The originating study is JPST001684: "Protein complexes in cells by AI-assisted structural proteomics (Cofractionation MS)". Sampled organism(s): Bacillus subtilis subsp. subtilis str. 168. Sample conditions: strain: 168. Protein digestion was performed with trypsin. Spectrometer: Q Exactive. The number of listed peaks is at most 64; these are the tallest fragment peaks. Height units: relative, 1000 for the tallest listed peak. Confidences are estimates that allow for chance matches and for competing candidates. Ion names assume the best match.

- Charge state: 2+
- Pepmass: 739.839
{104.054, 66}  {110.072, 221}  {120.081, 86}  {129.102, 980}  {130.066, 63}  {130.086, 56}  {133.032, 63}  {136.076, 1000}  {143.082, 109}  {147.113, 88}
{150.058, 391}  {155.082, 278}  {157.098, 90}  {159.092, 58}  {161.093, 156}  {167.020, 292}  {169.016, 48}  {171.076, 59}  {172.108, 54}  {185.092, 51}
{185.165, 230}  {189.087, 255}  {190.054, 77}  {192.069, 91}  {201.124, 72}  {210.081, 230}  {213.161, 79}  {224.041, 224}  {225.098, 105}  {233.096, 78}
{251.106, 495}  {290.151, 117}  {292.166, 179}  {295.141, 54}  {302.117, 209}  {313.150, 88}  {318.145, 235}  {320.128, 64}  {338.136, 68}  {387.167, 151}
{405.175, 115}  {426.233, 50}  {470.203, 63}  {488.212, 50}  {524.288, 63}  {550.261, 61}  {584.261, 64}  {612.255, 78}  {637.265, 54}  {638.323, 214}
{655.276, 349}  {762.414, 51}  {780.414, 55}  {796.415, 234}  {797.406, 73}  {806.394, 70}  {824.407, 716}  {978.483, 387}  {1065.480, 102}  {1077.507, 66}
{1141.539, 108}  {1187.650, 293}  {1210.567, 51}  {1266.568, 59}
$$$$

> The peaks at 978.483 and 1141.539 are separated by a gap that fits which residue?
It works out to 163.056, which fits tyrosine (Y) (residue mass 163.063).

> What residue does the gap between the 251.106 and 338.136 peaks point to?
The spacing of 87.030 matches serine (S), whose residue mass is 87.032.

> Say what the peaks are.
150.058	y1
251.106	y2
338.136	y3
655.276	y6
213.161	b2
524.288	b5
638.323	b7
824.407	b8
978.483	b10
1141.539	b11
233.096	y2-H2O
320.128	y3-H2O
637.265	y6-H2O
806.394	b8-H2O
1210.567	b12-H2O
185.165	a2
796.415	a8
155.082	int(PG)
161.093	int(ST-CO)
171.076	int(ST-H2O)
189.087	int(ST)
225.098	int(SH)
318.145	int(PGY)
405.175	int(PGYS)
104.054	immonium M
110.072	immonium H
136.076	immonium Y
159.092	immonium W

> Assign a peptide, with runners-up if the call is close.
IVSHSGGWPGYSTM
ID confidence: 99%